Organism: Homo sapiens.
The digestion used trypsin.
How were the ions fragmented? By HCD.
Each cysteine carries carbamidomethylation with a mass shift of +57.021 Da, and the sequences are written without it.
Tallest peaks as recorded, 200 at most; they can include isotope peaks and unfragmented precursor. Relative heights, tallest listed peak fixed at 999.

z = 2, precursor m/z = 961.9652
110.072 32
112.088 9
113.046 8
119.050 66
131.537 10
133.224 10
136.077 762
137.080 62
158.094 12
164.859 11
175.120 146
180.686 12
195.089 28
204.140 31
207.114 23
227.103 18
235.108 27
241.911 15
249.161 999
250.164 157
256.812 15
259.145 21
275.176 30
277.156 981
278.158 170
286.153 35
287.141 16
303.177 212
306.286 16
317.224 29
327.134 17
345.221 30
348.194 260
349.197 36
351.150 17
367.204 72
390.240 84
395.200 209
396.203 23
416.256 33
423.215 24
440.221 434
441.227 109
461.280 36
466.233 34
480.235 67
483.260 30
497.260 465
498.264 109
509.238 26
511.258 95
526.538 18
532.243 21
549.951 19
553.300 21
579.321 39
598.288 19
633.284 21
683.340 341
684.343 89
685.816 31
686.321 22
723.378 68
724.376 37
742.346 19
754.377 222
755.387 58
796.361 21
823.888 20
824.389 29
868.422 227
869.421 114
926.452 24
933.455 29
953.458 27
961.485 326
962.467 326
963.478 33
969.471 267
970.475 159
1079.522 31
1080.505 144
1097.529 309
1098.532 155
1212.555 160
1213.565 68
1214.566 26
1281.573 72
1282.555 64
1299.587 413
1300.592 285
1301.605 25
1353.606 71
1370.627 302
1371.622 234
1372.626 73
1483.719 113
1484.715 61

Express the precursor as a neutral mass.
1921.916 Da, found by subtracting 1.00728 from the m/z and multiplying the difference by 2.

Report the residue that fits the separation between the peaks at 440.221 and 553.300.
A difference of 113.079 is observed; it matches leucine or isoleucine (L/I), residue mass 113.084.

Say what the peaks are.
175.120 y1, 303.177 y2, 497.260 y4, 683.340 y5, 754.377 y6, 868.422 y7, 969.471 y8, 1097.529 y9, 1212.555 y10, 1299.587 y11, 1370.627 y12, 685.816 y12²⁺, 1483.719 y13, 823.888 y14²⁺, 277.156 b2, 440.221 b3, 553.300 b4, 158.094 y1-NH3, 286.153 y2-NH3, 423.215 y3-NH3, 480.235 y4-NH3, 1079.522 y9-H2O, 1080.505 y9-NH3, 1281.573 y11-H2O, 1282.555 y11-NH3, 1353.606 y12-NH3, 259.145 b2-H2O, 249.161 a2, 953.458 parent-NH3²⁺, 195.089 internal GH, 348.194 internal YLA, 390.240 internal LYL, 461.280 internal LYLA, 110.072 imm. H, 112.088 imm. R-NH3, 136.077 imm. Y, 137.080 imm. Y isotope, 250.164 a2 isotope, 278.158 b2 isotope, 349.197 internal YLA isotope, 441.227 b3 isotope, 498.264 y4 isotope, 684.343 y5 isotope, 686.321 y12²⁺ isotope, 755.387 y6 isotope, 824.389 y14²⁺ isotope, 869.421 y7 isotope, 970.475 y8 isotope, 1098.532 y9 isotope, 1213.565 y10 isotope, 1214.566 y10 2nd isotope, 1300.592 y11 isotope, 1301.605 y11 2nd isotope, 1371.622 y12 isotope, 1372.626 y12 2nd isotope, 1484.715 y13 isotope

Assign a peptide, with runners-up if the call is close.
YLYLASN[+0.9840]QTNAWGHQR (confidence 99%)

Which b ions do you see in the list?
b2, b3 and b4.

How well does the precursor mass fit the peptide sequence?
With a calculated m/z of 961.9608, the error comes to +4.5 ppm.